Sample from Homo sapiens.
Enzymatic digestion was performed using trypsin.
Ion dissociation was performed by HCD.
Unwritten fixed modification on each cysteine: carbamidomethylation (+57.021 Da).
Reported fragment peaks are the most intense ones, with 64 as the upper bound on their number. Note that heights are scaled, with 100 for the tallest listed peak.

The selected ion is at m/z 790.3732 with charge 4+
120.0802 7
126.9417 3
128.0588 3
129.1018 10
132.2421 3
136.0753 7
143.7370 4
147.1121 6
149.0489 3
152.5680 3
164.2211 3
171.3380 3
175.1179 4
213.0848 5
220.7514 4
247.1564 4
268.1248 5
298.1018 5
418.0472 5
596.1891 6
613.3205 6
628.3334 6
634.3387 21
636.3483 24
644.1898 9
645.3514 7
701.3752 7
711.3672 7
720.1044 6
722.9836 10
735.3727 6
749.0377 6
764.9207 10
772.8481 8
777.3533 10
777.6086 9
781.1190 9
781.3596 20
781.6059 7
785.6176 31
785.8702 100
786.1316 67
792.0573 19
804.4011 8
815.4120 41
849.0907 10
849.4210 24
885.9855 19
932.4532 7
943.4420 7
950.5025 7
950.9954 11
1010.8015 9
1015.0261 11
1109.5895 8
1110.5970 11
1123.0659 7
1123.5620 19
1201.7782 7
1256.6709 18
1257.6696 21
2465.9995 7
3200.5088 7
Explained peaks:
147.11: y1
645.35: y6
636.35: y11^2
764.92: y13^2
885.99: y15^2
950.50: y16^2
1015.03: y17^2
1123.07: y19^2
749.04: y19^3
815.41: y21^3
849.09: y22^3
298.10: b3
129.10: y1-18
628.33: y6-17
596.19: b6-18
785.87: precursor-18^4
849.42: y22^3 iso1
1123.56: y19^2 iso1
Top hit: [Gln->pyro-Glu]-QGEDNSTAQDTEELEKEIREDLPVNTSK (90%)
Mods: cyclisation to pyroglutamate on the N-terminus; Formula: C129H208N36O56; Intensity explained: 42%; Bonds covered: 11 of 27; Protein match: Protein LYRIC (MTDH, Q86UE4); Location: 452-479; Neutral mass: 3157.464 Da